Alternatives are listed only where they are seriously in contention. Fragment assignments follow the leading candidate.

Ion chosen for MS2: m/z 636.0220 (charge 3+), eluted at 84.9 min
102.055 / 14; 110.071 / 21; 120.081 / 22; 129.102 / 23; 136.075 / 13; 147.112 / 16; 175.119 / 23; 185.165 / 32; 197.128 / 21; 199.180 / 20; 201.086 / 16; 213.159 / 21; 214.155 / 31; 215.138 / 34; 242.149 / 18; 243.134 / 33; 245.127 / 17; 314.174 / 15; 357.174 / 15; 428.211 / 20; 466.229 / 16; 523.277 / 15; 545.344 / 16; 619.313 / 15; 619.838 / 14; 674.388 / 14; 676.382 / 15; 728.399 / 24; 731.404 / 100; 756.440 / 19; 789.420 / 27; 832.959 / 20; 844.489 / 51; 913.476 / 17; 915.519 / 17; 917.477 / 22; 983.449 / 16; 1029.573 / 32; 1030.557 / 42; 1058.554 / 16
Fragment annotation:
- imm. E, 102.055
- imm. H, 110.071
- y1, 175.119
- a2, 214.155
- b2, 242.149
- IAE internal, 314.174
- y6, 619.313
- y12²⁺, 619.838
- y13²⁺, 676.382
- y8, 789.420
- y16²⁺, 832.959
- y9, 917.477
Top hit: QIAEILALHQGLTGQSAR, 0.90
Modified residues: none | Chemical formula: C82H140N26O26 | Theoretical neutral mass: 1905.0432 Da | Matched intensity: 25% | Cleavages seen: 7 of 17 | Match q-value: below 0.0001 | Measured neutral mass: 1905.044 Da | Order not shown by the fragments: Q1-I2, A3-I5, A7-H9, G11-L12, T13-A17

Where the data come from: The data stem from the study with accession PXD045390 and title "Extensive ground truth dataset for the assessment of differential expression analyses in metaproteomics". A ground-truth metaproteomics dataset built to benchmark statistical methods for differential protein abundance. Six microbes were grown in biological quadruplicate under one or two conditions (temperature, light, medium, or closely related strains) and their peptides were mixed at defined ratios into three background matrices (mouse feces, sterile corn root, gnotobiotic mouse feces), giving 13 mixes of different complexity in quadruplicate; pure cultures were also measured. The proteins had been digested by trypsin. Instrument: Orbitrap Exploris 480 (fragmentation by HCD).